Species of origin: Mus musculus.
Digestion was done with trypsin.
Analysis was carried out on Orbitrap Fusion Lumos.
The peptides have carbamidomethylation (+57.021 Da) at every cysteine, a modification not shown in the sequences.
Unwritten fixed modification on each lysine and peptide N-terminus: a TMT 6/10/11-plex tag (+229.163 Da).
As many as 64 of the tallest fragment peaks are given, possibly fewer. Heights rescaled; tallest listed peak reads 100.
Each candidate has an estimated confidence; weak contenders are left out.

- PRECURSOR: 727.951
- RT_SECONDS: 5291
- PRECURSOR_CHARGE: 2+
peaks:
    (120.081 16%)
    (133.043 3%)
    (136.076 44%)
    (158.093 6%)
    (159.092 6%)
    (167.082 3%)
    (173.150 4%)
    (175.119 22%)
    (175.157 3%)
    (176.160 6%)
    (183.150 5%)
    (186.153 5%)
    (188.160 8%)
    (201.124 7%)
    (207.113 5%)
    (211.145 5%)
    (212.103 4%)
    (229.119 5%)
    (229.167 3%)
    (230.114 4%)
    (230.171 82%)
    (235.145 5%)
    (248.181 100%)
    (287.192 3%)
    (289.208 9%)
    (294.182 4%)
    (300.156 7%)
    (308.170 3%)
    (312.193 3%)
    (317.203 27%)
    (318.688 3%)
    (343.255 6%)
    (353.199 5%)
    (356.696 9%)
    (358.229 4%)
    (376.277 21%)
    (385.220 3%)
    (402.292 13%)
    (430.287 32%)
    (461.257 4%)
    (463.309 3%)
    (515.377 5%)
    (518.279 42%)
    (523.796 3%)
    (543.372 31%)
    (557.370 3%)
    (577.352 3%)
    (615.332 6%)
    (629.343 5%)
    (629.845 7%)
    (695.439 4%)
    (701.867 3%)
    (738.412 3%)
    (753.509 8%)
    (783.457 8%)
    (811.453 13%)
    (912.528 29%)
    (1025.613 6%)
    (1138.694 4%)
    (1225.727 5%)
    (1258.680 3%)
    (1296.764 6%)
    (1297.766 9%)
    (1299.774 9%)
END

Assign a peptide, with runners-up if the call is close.
SLLPLTQANLR
Conf.: 0.99

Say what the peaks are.
158.093 → y1-NH3
175.119 → y1
230.171 → tag ion
289.208 → a1
294.182 → int(PLT-H2O)
312.193 → int(PLT)
317.203 → b1
385.220 → y3-NH3
402.292 → a2
430.287 → b2
515.377 → a3
543.372 → b3
753.509 → b5
912.528 → y8
1025.613 → y9
1138.694 → y10

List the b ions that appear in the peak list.
b1, b2, b3 and b5.